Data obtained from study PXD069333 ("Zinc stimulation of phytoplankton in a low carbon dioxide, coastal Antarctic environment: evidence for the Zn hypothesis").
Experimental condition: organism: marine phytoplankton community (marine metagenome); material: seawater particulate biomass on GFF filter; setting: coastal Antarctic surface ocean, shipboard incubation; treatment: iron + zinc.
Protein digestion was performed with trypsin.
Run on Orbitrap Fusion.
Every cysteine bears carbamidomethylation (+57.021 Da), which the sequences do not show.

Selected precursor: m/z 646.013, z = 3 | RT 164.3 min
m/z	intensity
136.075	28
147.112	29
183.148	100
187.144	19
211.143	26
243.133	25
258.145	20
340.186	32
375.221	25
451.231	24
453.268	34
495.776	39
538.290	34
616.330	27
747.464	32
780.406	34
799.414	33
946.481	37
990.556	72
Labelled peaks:
147.11  y1 +K
375.22  y3 +VE
538.29  y4 +Y
780.41  y6 +EL
990.56  y8 +PI
495.78  y8(2+)
799.41  b7
946.48  b8 +F
258.15  y2-18
183.15  PI-28 internal
211.14  PI internal
243.13  IE internal
340.19  PIE internal
453.27  PIEL internal
616.33  PIELY internal
136.08  imm Y
First choice: KHSEFIGFPIELYVEK
ID confidence: fairly confident, 90%
Mods: none | Formula: C93H138N20O25 | Theoretical neutral mass: 1935.0142 Da | Intensity explained: 89% | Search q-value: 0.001 | Measured neutral mass: 1935.017 Da